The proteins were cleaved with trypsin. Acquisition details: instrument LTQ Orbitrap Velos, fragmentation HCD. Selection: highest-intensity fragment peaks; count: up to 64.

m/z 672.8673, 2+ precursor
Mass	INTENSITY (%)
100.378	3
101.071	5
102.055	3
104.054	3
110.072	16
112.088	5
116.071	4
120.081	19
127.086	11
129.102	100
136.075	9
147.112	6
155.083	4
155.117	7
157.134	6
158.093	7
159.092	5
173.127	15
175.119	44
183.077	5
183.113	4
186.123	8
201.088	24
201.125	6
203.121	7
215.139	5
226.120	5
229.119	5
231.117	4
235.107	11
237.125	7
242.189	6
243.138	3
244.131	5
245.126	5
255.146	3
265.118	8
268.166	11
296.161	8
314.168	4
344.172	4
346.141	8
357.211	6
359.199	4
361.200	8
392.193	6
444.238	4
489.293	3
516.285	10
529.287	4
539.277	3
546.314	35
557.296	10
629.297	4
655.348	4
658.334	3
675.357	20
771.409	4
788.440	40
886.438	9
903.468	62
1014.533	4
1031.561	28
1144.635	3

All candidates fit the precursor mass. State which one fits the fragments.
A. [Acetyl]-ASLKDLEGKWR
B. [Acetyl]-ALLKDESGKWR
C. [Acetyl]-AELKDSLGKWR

A, i.e. [Acetyl]-ASLKDLEGKWR. Matching the b and y ions to the spectrum gives 12 for A, 4 for B and 4 for C.

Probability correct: 99%
Identified fragments: {"Imm-E": 102.06, "Imm-R-NH3": 112.09, "y1-NH3": 158.09, "Imm-W": 159.09, "internal SL-CO": 173.13, "y1": 175.12, "b2-H2O": 183.08, "internal SL-H2O": 183.11, "internal GK": 186.12, "b2": 201.09, "internal SL": 201.13, "internal DL": 229.12, "internal KD": 244.13, "b3-H2O": 296.16, "b3": 314.17, "y2-NH3": 344.17, "internal LKD": 357.21, "y2": 361.20, "y3": 489.29, "y8^2": 516.29, "y4-NH3": 529.29, "b5-H2O": 539.28, "y4": 546.31, "b5": 557.30, "y5-NH3": 658.33, "y5": 675.36, "y6-NH3": 771.41, "y6": 788.44, "y7-NH3": 886.44, "y7": 903.47, "y8-NH3": 1014.53, "y8": 1031.56}